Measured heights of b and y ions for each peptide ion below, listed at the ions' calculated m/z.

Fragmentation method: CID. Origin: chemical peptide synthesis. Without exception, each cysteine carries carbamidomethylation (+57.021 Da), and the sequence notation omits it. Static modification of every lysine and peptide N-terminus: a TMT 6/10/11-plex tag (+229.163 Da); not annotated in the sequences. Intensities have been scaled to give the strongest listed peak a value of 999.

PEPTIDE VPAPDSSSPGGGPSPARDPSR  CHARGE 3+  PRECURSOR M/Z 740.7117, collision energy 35
329.239 200 b1
359.204 500 y3
497.328 30 b3
625.815 20 y13++
709.408 200 b5
756.363 360 y16++
862.403 30 y18++
873.952 10 b17++
883.472 20 b7
931.466 999 b18++
946.448 460 y20++
970.504 30 b8
1023.508 10 b20++
1153.571 80 y12

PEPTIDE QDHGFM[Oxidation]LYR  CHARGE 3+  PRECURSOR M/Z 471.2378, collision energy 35
175.119 62 y1
305.661 999 b3++
334.172 874 b4++
338.182 125 y2
358.229 125 b1
401.699 187 y6++
407.706 437 b5++
451.266 312 y3
481.224 187 b6++
537.766 250 b7++
598.302 500 y4
610.315 437 b3
619.297 125 b8++
745.370 187 y5
802.392 500 y6

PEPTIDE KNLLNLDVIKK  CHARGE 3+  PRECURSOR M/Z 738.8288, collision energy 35
294.218 20 b1++
351.239 60 b2++
367.270 90 y2++
376.276 300 y1
407.781 100 b3++
423.812 130 y3++
464.323 190 b4++
473.347 999 y4++
521.345 400 b5++
530.860 140 y5++
577.887 140 b6++
587.428 240 b1
635.400 749 b7++
644.424 130 y7++
684.934 280 b8++
700.966 160 y8++
701.471 260 b2
757.508 60 y9++
814.555 240 b3
846.618 290 y3
920.105 410 b10++
927.639 150 b4
945.686 310 y4
1041.682 120 b5
1060.713 200 y5
1154.766 70 b6
1173.797 60 y6
1269.793 619 b7
1287.840 100 y7
1368.861 70 b8
1400.924 30 y8
1481.946 50 b9
1628.051 20 y10

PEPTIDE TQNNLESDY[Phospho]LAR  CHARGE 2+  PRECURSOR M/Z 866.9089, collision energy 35
331.218 100 b1
359.240 50 y3
459.276 130 b2
523.731 50 y8++
573.319 170 b3
602.270 939 y4
637.774 20 y10++
687.362 320 b4
701.804 20 y11++
717.297 90 y5
800.446 410 b5
804.329 789 y6
929.489 719 b6
933.371 80 y7
1016.521 130 b7
1046.455 200 y8
1131.548 999 b8
1160.498 130 y9
1274.541 150 y10
1374.578 90 b9
1487.662 90 b10
1558.699 190 b11

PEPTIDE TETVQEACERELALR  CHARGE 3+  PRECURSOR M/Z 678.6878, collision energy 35
288.203 40 y2
331.218 60 b1
359.240 50 y3
379.238 230 y6++
443.759 50 y7++
460.260 150 b2
472.324 230 y4
523.774 20 y8++
559.293 629 y9++
561.308 280 b3
601.367 150 y5
623.814 40 y10++
660.377 300 b4
687.843 30 y11++
717.348 120 b10++
737.378 50 y12++
757.468 30 y6
781.870 420 b11++
787.901 200 y13++
788.435 440 b5
838.412 420 b12++
852.423 230 y14++
873.930 999 b13++
886.510 10 y7
917.478 480 b6
930.472 949 b14++
988.515 90 b7
1117.578 10 y9
1148.546 20 b8
1277.588 60 b9

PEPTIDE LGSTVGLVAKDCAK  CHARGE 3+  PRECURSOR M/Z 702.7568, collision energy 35
343.254 310 b1
376.276 310 y1
400.276 160 b2
447.313 80 y2
487.308 60 b3
540.318 160 y5++
575.836 320 y6++
588.355 130 b4
607.344 519 y3
625.371 150 y7++
681.913 999 y8++
687.424 250 b5
692.950 230 b10++
710.423 80 y9++
722.370 140 y4
744.445 220 b6
750.464 929 b11++
759.958 180 y10++
810.481 210 y11++
830.479 160 b12++
853.997 170 y12++
857.529 150 b7
865.997 200 b13++
882.508 619 y13++
956.598 140 b8
1027.635 60 b9
1079.628 50 y5
1150.665 80 y6
1249.734 50 y7
1419.839 20 y9

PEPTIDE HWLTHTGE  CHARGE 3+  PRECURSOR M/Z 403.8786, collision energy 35
148.060 150 y1
184.118 80 b1++
205.082 140 y2
272.622 70 y5++
277.158 450 b2++
306.130 210 y3
333.700 230 b3++
367.229 999 b1
384.224 40 b4++
422.203 280 y7++
443.188 20 y4
452.753 290 b5++
503.277 130 b6++
531.788 140 b7++
544.236 430 y5
553.308 190 b2
657.320 210 y6
666.393 60 b3
767.440 80 b4
843.400 30 y7